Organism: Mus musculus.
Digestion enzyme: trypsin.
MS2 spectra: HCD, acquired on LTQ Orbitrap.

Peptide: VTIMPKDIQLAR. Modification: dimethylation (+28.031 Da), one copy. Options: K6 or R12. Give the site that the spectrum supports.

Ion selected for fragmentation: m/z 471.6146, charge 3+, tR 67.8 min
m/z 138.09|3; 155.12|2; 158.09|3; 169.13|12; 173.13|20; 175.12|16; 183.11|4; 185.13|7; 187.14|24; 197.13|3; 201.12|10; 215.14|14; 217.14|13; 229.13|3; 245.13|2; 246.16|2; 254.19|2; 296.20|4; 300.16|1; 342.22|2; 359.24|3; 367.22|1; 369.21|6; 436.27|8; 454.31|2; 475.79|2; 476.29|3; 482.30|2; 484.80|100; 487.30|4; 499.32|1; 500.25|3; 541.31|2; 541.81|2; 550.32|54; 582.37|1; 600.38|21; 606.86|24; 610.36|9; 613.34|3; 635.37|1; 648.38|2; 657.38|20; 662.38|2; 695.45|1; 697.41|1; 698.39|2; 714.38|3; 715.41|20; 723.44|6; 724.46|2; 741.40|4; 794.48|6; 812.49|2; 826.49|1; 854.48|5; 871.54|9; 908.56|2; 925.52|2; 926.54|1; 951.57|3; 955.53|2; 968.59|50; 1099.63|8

Putting the modification on K6 matches y(1) at 175.12, y(5) at 600.38 and y(6) at 715.41; putting it on R12 does not. The site is K6, that is, VTIMPK(+28.03)DIQLAR.

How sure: 90%
Explained peaks: y(1)-NH3 = 158.09, a(2) = 173.13, y(1) = 175.12, b(2)-H2O = 183.11, int. LA = 185.13, int. TI-CO = 187.14, int. TI-H2O = 197.13, b(2) = 201.12, int. TI = 215.14, int. IM-CO = 217.14, y(2)-NH3 = 229.13, int. IM = 245.13, y(2) = 246.16, int. PK(+28.03) = 254.19, b(3)-H2O = 296.20, y(3)-NH3 = 342.22, y(3) = 359.24, y(9) 3+ = 367.22, int. PK(+28.03)D = 369.21, y(7) 2+ = 436.27, y(8)-H2O 2+ = 475.79, y(8)-NH3 2+ = 476.29, int. PK(+28.03)DI = 482.30, y(8) 2+ = 484.80, y(4) = 487.30, int. MPK(+28.03)D = 500.25, y(9)-H2O 2+ = 541.31, y(9)-NH3 2+ = 541.81, y(9) 2+ = 550.32, y(5) = 600.38, y(10) 2+ = 606.86, int. PK(+28.03)DIQ = 610.36, y(11)-H2O 2+ = 648.38, y(11) 2+ = 657.38, y(6)-NH3 = 698.39, y(6) = 715.41, int. PK(+28.03)DIQL = 723.44, y(7) = 871.54, b(8) = 926.54, y(8)-NH3 = 951.57, y(8) = 968.59, y(9) = 1099.63